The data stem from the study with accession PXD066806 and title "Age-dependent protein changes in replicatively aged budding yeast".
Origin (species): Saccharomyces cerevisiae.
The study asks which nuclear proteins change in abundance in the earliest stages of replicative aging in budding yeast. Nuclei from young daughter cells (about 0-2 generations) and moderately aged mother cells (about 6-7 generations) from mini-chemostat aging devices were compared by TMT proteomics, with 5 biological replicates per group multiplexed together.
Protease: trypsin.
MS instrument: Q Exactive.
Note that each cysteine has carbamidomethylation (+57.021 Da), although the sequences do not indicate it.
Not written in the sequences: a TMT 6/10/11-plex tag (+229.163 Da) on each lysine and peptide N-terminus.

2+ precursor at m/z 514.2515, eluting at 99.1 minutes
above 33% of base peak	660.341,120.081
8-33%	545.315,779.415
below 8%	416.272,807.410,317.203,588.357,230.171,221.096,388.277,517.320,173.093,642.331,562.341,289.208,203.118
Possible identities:
1. SVEDFMA (0.98)
Molecular formula: C42[13C]4H71N8[15N]O15S; Theoretical neutral mass: 1026.4895 Da; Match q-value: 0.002; Neutral mass: 1026.488 Da; Peptide ends: one end was not made by the enzyme
Fragment assignments: y2 (221.096) | b1 (317.203) | b2 (416.272) | b3 (545.315) | b4 (660.341) | b5 (807.410) | b4-18 (642.331) | a1 (289.208) | a2 (388.277) | a3 (517.320) | a5 (779.415) | immonium F (120.081) | cleaved tag (230.171)